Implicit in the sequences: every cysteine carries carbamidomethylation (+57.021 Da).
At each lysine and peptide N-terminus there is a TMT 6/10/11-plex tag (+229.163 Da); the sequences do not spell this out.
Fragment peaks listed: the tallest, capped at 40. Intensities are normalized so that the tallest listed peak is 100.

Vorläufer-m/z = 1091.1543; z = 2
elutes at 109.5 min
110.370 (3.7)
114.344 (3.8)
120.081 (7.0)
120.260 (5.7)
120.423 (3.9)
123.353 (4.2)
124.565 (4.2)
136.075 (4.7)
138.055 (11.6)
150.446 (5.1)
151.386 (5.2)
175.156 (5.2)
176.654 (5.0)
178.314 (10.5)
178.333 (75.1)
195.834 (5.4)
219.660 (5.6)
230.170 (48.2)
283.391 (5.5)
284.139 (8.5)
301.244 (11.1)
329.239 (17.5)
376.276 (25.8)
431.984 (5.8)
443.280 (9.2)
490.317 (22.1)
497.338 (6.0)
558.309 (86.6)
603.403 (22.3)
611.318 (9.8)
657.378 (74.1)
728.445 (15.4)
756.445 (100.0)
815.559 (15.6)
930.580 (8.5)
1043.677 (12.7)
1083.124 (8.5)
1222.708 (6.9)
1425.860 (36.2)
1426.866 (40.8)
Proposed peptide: VNDVVPWVLDVILNK (99%)
Intensity explained: 72%
Bonds covered: 11 of 14
Taxon: Homo sapiens
Precursor neutral mass: 2180.294 Da
Residues whose order the peaks leave open: P6-V8, V11-I12
Annotated peaks: 230.17 whole tag, 284.14 internal PW, 301.24 a(1)+, 329.24 b(1)+, 376.28 y(1)+, 443.28 b(2)+, 490.32 y(2)+, 558.31 b(3)+, 603.40 y(3)+, 611.32 internal PWVLD, 657.38 b(4)+, 756.45 b(5)+, 815.56 y(5)+, 930.58 y(6)+, 1043.68 y(7)+, 1425.86 y(10)+, 1426.87 y(10)+ isotope

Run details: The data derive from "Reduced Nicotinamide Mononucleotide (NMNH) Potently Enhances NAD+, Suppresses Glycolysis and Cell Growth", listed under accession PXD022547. The origin of the sample is Homo sapiens. The sample: material: cultured cells. Digestion of the proteins employed trypsin. The instrument was Orbitrap Fusion Lumos, and the fragmentation method was HCD.